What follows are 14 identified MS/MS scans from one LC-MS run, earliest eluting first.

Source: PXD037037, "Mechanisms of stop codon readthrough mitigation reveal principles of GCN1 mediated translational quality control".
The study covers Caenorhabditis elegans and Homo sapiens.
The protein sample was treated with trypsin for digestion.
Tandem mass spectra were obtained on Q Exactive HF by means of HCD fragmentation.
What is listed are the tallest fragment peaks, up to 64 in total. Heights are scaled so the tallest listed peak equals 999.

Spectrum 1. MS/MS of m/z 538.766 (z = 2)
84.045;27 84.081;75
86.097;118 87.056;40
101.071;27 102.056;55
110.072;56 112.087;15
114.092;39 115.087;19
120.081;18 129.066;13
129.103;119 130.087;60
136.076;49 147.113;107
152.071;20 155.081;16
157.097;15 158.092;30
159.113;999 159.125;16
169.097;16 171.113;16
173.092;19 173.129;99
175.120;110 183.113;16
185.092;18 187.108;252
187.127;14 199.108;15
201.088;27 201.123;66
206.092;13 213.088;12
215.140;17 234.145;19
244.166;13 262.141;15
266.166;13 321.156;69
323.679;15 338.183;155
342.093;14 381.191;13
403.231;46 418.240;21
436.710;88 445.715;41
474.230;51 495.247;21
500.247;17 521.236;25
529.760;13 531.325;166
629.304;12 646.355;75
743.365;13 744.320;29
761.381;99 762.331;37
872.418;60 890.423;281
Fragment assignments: 147.11 is y1; 262.14 is y2; 418.24 is y3; 531.33 is y4; 266.17 is y4^2; 646.36 is y5; 323.68 is y5^2; 761.38 is y6; 381.19 is y6^2; 890.42 is y7; 445.72 is y7^2; 495.25 is y8^2; 187.11 is b2; 129.10 is y1-18; 130.09 is y1-17; 743.37 is y6-18; 872.42 is y7-18; 436.71 is y7-18^2; 169.10 is b2-18; 159.11 is a2; 529.76 is precursor-18^2; 500.25 is DDLR internal; 84.05 is imm(E-18); 84.08 is imm(K-17); 86.10 is imm(L/I); 102.06 is imm(E); 112.09 is imm(R-17)
Assignment: SVEDDLRDK - 99%
Elemental formula: C43H73N13O19; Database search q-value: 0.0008; Protein match: Rootletin-like coiled-coil domain-containing protein (lfi-1, A0A5E4LWV7); Species: Caenorhabditis elegans

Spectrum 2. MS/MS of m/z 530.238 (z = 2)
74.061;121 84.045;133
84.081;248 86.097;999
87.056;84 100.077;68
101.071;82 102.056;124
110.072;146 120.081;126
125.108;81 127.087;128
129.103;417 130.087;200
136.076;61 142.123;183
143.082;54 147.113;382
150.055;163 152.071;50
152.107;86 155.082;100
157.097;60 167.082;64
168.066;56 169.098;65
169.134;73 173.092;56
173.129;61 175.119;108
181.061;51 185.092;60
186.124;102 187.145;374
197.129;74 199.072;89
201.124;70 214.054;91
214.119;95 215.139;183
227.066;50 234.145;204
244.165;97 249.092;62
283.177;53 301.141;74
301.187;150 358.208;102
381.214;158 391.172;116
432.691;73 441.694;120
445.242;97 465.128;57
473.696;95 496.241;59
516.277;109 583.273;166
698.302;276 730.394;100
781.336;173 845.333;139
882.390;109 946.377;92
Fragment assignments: 147.11 is y1; 234.15 is y2; 381.21 is y3; 496.24 is y4; 583.27 is y5; 698.30 is y6; 845.33 is y7; 946.38 is y8; 473.70 is y8^2; 215.14 is b2; 129.10 is y1-18; 130.09 is y1-17; 781.34 is y7-64; 882.39 is y8-64; 441.69 is y8-64^2; 197.13 is b2-18; 187.15 is a2; 249.09 is TM(ox) internal; 465.13 is M(ox)DSD internal; 74.06 is imm(T); 84.08 is imm(K-17); 86.10 is imm(L/I); 120.08 is imm(F)
Assignment: LTM(ox)DSDFSK - 99%
Elemental formula: C44H70N10O18S; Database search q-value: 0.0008; Protein match: Acyl carrier protein (ndab-1, Q9U241); Species: Caenorhabditis elegans

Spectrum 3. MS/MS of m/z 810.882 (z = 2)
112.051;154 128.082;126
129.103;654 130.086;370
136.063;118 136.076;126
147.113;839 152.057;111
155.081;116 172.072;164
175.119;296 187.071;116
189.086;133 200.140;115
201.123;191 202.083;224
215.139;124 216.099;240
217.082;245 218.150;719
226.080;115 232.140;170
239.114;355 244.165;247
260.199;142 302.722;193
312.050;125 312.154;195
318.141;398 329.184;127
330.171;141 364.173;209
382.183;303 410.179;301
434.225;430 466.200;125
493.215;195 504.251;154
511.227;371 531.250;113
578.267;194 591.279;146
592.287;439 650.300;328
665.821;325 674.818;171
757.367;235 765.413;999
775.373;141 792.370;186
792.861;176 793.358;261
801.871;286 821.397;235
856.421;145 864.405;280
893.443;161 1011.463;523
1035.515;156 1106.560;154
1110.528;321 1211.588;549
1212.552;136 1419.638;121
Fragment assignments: 147.11 is y1; 218.15 is y2; 434.23 is y4; 650.30 is y6; 864.41 is y8; 1011.46 is y9; 1110.53 is y10; 1211.59 is y11; 674.82 is y12^2; 172.07 is b2; 410.18 is b4; 511.23 is b5; 757.37 is b7; 129.10 is y1-18; 130.09 is y1-17; 200.14 is y2-18; 201.12 is y2-17; 329.18 is y3-18; 330.17 is y3-17; 665.82 is y12-18^2; 493.22 is b5-18; 592.29 is b6-18; 382.18 is a4; 801.87 is precursor-18^2; 189.09 is DT-28 internal; 216.10 is NT internal; 217.08 is DT internal; 239.11 is TH internal
Assignment: GNTHTVFVDTDSEAK - 99%
Elemental formula: C68H105N19O27; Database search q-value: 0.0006; Protein match: Probable U3 small nucleolar RNA-associated protein 11 (C16C10.2, Q09462); Species: Caenorhabditis elegans

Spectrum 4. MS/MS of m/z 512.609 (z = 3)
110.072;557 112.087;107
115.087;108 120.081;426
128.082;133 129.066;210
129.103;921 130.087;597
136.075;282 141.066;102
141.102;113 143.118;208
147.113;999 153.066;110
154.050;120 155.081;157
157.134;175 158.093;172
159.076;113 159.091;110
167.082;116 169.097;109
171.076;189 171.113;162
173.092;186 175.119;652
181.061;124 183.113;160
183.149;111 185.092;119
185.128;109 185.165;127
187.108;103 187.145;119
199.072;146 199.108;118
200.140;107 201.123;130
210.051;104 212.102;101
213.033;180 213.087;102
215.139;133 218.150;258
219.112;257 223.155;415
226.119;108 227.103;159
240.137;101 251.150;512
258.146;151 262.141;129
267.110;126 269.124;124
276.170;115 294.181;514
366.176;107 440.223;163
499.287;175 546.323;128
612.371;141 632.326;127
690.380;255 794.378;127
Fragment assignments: 147.11 is y1; 218.15 is y2; 546.32 is y6; 690.38 is y8; 200.14 is b2; 499.29 is b5; 612.37 is b6; 129.10 is y1-18; 130.09 is y1-17; 201.12 is y2-17; 183.11 is b2-17; 240.14 is GIS-18 internal; 258.15 is GIS internal
Assignment: KAEIGISM(ox)GSGTAVAK - 90%
Elemental formula: C64H114N18O23S; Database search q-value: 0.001; Protein match: Calcium-transporting ATPase (sca-1, G5EEK8); Species: Caenorhabditis elegans

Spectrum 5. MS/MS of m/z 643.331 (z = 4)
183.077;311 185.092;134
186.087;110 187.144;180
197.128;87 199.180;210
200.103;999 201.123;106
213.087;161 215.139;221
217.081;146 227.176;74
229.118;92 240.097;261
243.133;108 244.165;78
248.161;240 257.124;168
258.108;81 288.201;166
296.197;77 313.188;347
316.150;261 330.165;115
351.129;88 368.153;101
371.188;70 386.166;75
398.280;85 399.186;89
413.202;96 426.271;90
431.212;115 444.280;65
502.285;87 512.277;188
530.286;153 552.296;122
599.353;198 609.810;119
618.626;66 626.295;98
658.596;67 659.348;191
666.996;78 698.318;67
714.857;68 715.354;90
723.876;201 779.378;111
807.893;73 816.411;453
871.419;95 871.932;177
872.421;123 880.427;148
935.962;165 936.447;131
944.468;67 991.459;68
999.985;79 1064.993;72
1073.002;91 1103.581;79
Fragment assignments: 248.16 is y2; 1103.58 is y9; 552.30 is y9^2; 609.81 is y10^2; 659.35 is y11^2; 723.88 is y12^2; 816.41 is y14^2; 880.43 is y15^2; 944.47 is y16^2; 1073.00 is y18^2; 200.10 is b2; 313.19 is b3; 426.27 is b4; 714.86 is y12-18^2; 715.35 is y12-17^2; 779.38 is y13-17^2; 807.89 is y14-17^2; 871.42 is y15-18^2; 871.93 is y15-17^2; 999.99 is y17-17^2; 183.08 is b2-17; 935.96 is b16-18^2; 936.45 is b16-17^2; 186.09 is QG internal; 199.18 is II-28 internal; 201.12 is VT internal; 215.14 is IE-28 internal; 227.18 is II internal; 229.12 is EV internal; 240.10 is EQ-18 internal; 243.13 is IE internal; 257.12 is QQ internal; 258.11 is EQ internal; 368.15 is EQQ-18 internal; 386.17 is EQQ internal
Assignment: AQIIEQQQGQEVDQHRVTYATK - 99%
Elemental formula: C109H176N34O38; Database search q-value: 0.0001; Protein match: TAil-Anchored Protein (taap-1, Q21525); Species: Caenorhabditis elegans

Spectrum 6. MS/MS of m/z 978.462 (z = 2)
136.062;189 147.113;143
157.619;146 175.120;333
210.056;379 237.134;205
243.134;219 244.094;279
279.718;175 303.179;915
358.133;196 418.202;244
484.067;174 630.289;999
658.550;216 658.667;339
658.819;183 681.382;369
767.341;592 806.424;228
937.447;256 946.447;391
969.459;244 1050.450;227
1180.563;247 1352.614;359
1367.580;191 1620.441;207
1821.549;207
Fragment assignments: 175.12 is y1; 303.18 is y2; 418.20 is y3; 630.29 is y5; 767.34 is y6; 937.45 is y8; 1180.56 is y11; 1352.61 is y13; 243.13 is b2; 969.46 is precursor-18^2; 237.13 is VH internal; 244.09 is DQ internal
Assignment: IETM(ox)LGDSGVAVHPDDQR - 99%
Elemental formula: C80H130N24O31S; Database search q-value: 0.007; Protein match: Valine--tRNA ligase (glp-4, Q9U1Q4); Species: Caenorhabditis elegans

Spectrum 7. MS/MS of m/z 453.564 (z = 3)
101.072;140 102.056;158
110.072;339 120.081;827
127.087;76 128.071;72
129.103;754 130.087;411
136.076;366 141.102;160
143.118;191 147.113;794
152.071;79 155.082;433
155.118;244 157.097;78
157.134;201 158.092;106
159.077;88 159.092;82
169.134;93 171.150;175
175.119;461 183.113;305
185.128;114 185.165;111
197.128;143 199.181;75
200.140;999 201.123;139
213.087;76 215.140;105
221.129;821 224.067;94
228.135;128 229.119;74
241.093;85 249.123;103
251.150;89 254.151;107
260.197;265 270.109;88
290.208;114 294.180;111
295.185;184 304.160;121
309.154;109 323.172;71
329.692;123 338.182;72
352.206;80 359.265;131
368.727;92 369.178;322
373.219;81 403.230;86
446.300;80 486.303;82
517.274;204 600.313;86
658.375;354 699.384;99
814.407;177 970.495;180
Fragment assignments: 175.12 is y1; 304.16 is y2; 403.23 is y3; 517.27 is y4; 228.14 is b2; 158.09 is y1-17; 600.31 is y5-64; 699.38 is y6-64; 814.41 is y7-64; 970.50 is y9-64; 200.14 is a2; 102.06 is imm(E)
Assignment: NIPGVDVM(ox)NVER - 90%
Elemental formula: C56H95N17O20S; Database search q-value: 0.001; Protein match: Large ribosomal subunit protein uL4 (rpl-4, O02056); Species: Caenorhabditis elegans

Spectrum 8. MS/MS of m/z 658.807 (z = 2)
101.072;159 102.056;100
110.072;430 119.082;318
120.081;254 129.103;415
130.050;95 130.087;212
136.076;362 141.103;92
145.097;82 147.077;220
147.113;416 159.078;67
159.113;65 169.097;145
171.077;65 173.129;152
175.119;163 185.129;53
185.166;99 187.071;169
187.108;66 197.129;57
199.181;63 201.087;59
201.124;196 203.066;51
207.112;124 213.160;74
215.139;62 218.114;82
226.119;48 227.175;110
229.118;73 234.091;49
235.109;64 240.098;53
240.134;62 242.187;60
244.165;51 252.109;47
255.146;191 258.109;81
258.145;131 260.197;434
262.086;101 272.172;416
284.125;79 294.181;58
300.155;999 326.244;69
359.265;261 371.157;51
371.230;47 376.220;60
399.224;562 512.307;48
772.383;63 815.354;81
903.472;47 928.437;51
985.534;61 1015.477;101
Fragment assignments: 147.11 is y1; 294.18 is y2; 815.35 is y6; 928.44 is y7; 1015.48 is y8; 203.07 is b2; 129.10 is y1-18; 130.09 is y1-17; 284.13 is b3-18; 371.16 is b4-18; 102.06 is imm(E); 120.08 is imm(F); 136.08 is imm(Y)
Assignment: DSVSLYNDEFK - 99%
Elemental formula: C58H85N13O22; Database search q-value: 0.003; Protein match: DNA primase large subunit (pri-2, O02334); Species: Caenorhabditis elegans

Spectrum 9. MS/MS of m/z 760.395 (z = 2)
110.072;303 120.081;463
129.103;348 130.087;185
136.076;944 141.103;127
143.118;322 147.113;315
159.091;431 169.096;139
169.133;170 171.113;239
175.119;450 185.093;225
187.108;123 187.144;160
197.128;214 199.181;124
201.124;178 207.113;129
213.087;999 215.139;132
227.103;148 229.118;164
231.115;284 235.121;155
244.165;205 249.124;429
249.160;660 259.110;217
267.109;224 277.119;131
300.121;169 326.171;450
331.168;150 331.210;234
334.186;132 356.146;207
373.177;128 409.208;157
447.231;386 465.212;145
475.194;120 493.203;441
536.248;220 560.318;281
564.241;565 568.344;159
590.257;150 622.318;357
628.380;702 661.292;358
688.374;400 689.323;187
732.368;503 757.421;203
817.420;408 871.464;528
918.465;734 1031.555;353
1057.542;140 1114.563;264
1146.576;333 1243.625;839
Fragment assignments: 175.12 is y1; 447.23 is y4; 560.32 is y5; 688.37 is y6; 817.42 is y7; 409.21 is y7^2; 918.47 is y8; 1031.56 is y9; 1146.58 is y10; 1243.63 is y11; 622.32 is y11^2; 249.16 is a2; 326.17 is PDL internal; 136.08 is imm(Y)
Assignment: LYPDLTEQISNAR - 99%
Elemental formula: C66H106N18O23; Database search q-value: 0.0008; Protein match: Torsin-1B (CELE_T09B4.2, O02163); Species: Caenorhabditis elegans

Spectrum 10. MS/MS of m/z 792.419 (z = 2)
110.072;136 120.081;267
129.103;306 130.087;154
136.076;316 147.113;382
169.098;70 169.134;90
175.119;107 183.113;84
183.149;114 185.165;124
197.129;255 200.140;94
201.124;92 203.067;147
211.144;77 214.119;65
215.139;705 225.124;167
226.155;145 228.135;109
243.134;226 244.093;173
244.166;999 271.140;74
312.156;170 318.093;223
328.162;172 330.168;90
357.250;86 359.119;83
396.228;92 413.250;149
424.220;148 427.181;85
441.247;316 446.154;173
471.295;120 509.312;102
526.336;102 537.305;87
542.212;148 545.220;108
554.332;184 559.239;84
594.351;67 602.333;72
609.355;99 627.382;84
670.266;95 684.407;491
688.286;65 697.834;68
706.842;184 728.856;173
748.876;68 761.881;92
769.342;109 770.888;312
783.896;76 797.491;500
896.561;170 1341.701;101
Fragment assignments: 147.11 is y1; 244.17 is y2; 357.25 is y3; 471.30 is y4; 627.38 is y6; 684.41 is y7; 797.49 is y8; 896.56 is y9; 1341.70 is y13; 243.13 is b2; 330.17 is b3; 688.29 is b6; 129.10 is y1-18; 130.09 is y1-17; 226.16 is y2-18; 225.12 is b2-18; 312.16 is b3-18; 427.18 is b4-18; 542.21 is b5-18; 670.27 is b6-18; 769.34 is b7-18; 215.14 is a2; 783.90 is precursor-17^2; 183.11 is LS-18 internal; 183.15 is IP-28 internal; 200.14 is QV-28 internal; 201.12 is LS internal; 203.07 is SD internal; 211.14 is IP internal; 214.12 is VN internal; 228.14 is QV internal; 244.09 is DQ internal; 271.14 is GVN internal; 318.09 is SDD internal; 328.16 is GGVN internal; 359.12 is DDQ internal; 446.15 is SDDQ internal
Assignment: ELSDDQVIGGVNIPK - 99%
Elemental formula: C68H114N18O25; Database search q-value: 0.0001

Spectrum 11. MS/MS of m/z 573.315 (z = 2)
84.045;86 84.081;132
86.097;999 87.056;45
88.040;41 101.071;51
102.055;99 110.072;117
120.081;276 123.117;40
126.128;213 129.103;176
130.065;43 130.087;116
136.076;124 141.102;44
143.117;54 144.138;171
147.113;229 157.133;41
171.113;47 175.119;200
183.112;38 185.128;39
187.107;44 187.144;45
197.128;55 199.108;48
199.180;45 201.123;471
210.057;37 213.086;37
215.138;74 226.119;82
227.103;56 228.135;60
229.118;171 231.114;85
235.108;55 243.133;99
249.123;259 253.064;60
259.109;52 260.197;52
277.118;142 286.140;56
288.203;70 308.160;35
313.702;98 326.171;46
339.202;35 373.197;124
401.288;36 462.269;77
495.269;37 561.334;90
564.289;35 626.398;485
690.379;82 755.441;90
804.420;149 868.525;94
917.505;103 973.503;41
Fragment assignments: 175.12 is y1; 288.20 is y2; 462.27 is y4; 561.33 is y5; 690.38 is y6; 804.42 is y7; 917.51 is y8; 229.12 is b2; 88.04 is a1; 201.12 is a2; 84.05 is imm(E-18); 86.10 is imm(L/I); 87.06 is imm(N); 102.06 is imm(E)
Assignment: DILNEVSSIR - 99%
Elemental formula: C48H84N14O18; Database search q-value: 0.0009; Protein match: Nematode cuticle collagen N-terminal domain-containing protein (bli-6, Q8MXR1); Species: Caenorhabditis elegans

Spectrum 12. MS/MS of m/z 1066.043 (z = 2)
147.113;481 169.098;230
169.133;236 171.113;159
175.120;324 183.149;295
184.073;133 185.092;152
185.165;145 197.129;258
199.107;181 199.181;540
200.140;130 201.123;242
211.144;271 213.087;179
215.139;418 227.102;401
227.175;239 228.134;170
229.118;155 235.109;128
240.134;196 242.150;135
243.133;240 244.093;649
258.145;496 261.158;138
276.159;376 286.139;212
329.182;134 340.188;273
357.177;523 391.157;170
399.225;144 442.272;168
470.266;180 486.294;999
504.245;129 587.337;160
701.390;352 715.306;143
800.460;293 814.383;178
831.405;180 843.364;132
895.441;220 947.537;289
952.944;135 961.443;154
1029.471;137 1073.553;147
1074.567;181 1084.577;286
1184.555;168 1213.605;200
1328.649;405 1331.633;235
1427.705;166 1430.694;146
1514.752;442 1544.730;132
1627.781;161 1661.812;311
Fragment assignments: 147.11 is y1; 276.16 is y2; 486.29 is y4; 587.34 is y5; 701.39 is y6; 800.46 is y7; 947.54 is y8; 1084.58 is y9; 1213.61 is y10; 1328.65 is y11; 1427.71 is y12; 1514.75 is y13; 1661.81 is y14; 831.41 is y14^2; 895.44 is y16^2; 952.94 is y17^2; 227.18 is b2; 399.23 is b4; 470.27 is b5; 1184.56 is b11; 1331.63 is b12; 1430.69 is b13; 1544.73 is b14; 258.15 is y2-18; 1029.47 is b10-18; 1627.78 is b15-18; 814.38 is b15-18^2; 199.18 is a2; 171.11 is TP-28 internal; 183.15 is PL-28 internal; 199.11 is TP internal; 201.12 is LD-28 internal; 211.14 is PL internal; 215.14 is LE-28 internal; 229.12 is LD internal; 235.11 is FS internal; 243.13 is LE internal; 244.09 is DGA internal; 286.14 is LDG internal; 340.19 is PLE internal; 357.18 is LDGA internal
Assignment: LLDGAFSVDEHFVNTPLEK - 99%
Elemental formula: C97H147N23O31; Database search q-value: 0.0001; Protein match: Glucose-6-phosphate isomerase (gpi-1, Q7K707); Species: Caenorhabditis elegans

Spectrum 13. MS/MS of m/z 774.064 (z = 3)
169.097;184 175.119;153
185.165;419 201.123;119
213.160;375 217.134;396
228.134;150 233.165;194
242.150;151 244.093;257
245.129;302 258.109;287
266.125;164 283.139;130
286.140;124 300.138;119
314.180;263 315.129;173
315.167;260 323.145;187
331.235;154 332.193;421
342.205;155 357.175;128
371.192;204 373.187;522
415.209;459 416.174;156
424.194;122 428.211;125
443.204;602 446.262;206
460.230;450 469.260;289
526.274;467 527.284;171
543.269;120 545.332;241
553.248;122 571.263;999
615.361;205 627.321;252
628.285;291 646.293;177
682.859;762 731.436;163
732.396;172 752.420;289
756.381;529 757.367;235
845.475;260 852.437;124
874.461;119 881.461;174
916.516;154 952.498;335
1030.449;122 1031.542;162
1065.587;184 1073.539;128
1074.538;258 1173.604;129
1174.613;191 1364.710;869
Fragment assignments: 175.12 is y1; 615.36 is y6; 752.42 is y7; 881.46 is y8; 952.50 is y9; 1065.59 is y10; 1364.71 is y13; 682.86 is y13^2; 732.40 is y14^2; 1074.54 is y20^2; 416.17 is b4; 1073.54 is b21^2; 852.44 is y16-17^2; 283.14 is b3-18; 300.14 is PAM internal; 315.13 is QDA internal; 357.18 is QEV internal; 371.19 is LQE internal
Assignment: ATQDALQEVPAMLAEHGLQAAR - 90%
Elemental formula: C98H162N30O33S; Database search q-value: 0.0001; Protein match: Cytochrome OXidase assembly protein (cox-18, Q9N356); Species: Caenorhabditis elegans
Looks chimeric with: VLEAGGLDC(cam)DMENANSVVDALK, 3+, precursor 774.03. Ions: 213.16 is b2; 331.24 is y3; 342.21 is b3; 446.26 is y4; 527.28 is b6; 545.33 is y5; 731.44 is y7; 845.48 is y8; 916.52 is y9; 1030.45 is b10

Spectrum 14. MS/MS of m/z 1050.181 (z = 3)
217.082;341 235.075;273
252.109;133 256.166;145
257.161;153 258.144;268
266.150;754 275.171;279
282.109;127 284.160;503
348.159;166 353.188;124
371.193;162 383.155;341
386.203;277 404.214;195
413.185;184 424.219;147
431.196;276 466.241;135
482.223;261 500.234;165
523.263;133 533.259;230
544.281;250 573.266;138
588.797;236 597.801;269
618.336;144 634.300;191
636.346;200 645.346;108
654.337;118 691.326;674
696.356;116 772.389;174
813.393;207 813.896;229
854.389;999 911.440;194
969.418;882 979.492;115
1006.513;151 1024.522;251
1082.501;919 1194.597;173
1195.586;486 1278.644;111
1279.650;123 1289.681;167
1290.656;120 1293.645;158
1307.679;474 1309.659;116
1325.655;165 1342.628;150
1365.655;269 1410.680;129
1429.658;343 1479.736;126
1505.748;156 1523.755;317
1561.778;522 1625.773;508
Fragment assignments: 275.17 is y2; 404.21 is y3; 533.26 is y4; 634.30 is y5; 691.33 is y6; 854.39 is y7; 969.42 is y8; 1082.50 is y9; 1342.63 is y11; 1429.66 is y12; 1625.77 is y14; 813.39 is y14^2; 217.08 is b2; 500.23 is b5; 1195.59 is b12; 1410.68 is b14; 1523.76 is b15; 257.16 is y2-18; 258.14 is y2-17; 386.20 is y3-18; 1561.78 is y14-64; 911.44 is y16-18^2; 1365.66 is y25-18^2; 383.16 is b4-18; 482.22 is b5-18; 1505.75 is b15-18; 235.08 is SM(ox) internal; 252.11 is HN internal; 266.15 is PSV-18 internal; 284.16 is PSV internal; 348.16 is SM(ox)I internal; 371.19 is PSVS internal; 431.20 is PVSM(ox) internal; 466.24 is IHNT internal; 544.28 is PVSM(ox)I internal; 813.90 is y14^2 isotope
Assignment: TDPSVSAMVGIHNTLPVSM(ox)IIDYGTEEQK - 99%
Elemental formula: C135H218N34O48S2; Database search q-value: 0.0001; Protein match: Short/branched chain specific acyl-CoA dehydrogenase, mitochondrial (acdh-1, H2KZG6); Species: Caenorhabditis elegans